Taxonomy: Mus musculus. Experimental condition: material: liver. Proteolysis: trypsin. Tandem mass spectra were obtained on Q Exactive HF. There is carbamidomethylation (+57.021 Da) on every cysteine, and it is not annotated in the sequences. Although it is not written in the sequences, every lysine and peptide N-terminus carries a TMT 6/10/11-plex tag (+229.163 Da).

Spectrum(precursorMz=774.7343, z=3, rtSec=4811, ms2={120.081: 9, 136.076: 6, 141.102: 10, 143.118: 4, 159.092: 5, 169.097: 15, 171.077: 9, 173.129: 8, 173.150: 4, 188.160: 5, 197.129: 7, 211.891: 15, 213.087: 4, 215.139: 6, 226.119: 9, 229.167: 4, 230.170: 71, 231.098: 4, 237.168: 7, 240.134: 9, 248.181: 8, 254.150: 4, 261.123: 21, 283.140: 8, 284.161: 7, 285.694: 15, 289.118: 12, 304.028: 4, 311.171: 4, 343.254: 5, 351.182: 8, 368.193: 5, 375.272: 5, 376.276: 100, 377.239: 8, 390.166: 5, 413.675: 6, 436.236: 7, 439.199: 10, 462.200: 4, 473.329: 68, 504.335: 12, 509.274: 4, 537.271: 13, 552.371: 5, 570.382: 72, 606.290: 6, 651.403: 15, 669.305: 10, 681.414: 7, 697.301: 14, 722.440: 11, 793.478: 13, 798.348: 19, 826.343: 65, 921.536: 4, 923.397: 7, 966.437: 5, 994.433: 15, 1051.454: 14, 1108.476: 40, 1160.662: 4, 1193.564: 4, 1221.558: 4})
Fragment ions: 120.081: imm F; 141.102: int PA-CO; 169.097: int PA; 197.129: int LT-H2O; 213.087: int TE-H2O; 215.139: int LT; 226.119: int PAG; 230.170: cleaved tag; 231.098: int TE; 237.168: y2++; 283.140: int PAGG; 285.694: y3++; 376.276: y1; 377.239: b1; 473.329: y2; 509.274: a2; 537.271: b2; 552.371: y3-H2O; 570.382: y3; 669.305: a3; 681.414: y4-H2O; 697.301: b3; 798.348: a4; 826.343: b4; 923.397: b5; 966.437: a6; 994.433: b6; 1051.454: b7; 1108.476: b8; 1193.564: a9; 1221.558: b9
Likeliest peptide: FCCEPAGGLTSLTEPPK
Match probability: 0.99
Mods: only the fixed ones
Formula: C96[13C]8H166N22[15N]2O31S2
Monoisotopic mass: 2321.1801 Da
Precursor error: +0.4 ppm
Backbone bonds with an ion: 12 of 16
From protein: NADH dehydrogenase [ubiquinone] flavoprotein 2, mitochondrial (Ndufv2, Q9D6J6)
Position in protein: 222-238
Measured neutral mass: 2321.181 Da